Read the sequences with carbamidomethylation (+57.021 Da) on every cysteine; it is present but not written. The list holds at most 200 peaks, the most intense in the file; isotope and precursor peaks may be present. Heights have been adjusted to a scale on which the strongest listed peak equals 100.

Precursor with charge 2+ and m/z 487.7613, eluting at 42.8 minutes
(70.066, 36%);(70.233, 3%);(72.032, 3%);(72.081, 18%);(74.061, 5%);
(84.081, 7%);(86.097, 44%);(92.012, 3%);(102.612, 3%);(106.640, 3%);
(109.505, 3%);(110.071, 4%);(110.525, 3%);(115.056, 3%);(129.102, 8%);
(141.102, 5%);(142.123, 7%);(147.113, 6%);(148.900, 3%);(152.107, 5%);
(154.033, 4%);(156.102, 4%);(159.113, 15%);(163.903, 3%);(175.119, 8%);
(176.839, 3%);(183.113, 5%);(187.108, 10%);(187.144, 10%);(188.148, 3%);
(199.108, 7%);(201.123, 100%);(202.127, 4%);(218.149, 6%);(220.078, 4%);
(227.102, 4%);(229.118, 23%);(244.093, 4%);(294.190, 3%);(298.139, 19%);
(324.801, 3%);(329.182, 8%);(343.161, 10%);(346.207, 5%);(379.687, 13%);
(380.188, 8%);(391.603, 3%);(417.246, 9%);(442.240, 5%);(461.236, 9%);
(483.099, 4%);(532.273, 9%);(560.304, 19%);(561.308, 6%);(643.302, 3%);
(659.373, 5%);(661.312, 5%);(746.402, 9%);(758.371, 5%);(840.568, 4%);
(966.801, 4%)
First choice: DLSVVDQAK (firm)
Formula: C41H71N11O16
Theoretical neutral mass: 973.5080 Da
Precursor mass error: +0.0 ppm
Intensity explained: 60%
Cleavages seen: 7 of 8
Protein match: phosphopyruvate hydratase (ENO1, A0A671TM03)
Taxon: Sparus aurata
Residues the ladder does not order: D1-L2
Assigned peaks: 147.113 is y1 | 218.149 is y2 | 346.207 is y3 | 461.236 is y4 | 560.304 is y5 | 659.373 is y6 | 746.402 is y7 | 229.118 is b2 | 129.102 is y1-H2O | 329.182 is y3-NH3 | 298.139 is b3-H2O | 201.123 is a2 | 159.113 is int SV-CO | 187.108 is int SV | 244.093 is int DQ | 343.161 is int VDQ | 72.081 is imm. V | 84.081 is imm. K-NH3 | 86.097 is imm. L/I | 202.127 is a2 M+1 | 561.308 is y5 M+1

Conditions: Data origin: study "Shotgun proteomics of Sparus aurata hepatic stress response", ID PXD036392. This sample is of Sparus aurata origin. Liver proteins extracted in urea/thiourea/CHAPS, cleaned up, SP3 digestion with Trypsin/LysC; 500 ng peptides on nanoLC (50 cm C18 EASY-Spray) coupled to Q Exactive, positive-mode DDA top-10 HCD, label-free. Sample conditions: material: liver; trial: net handling; time: 45 days. The enzyme used for digestion was trypsin. Spectra were acquired on Q Exactive.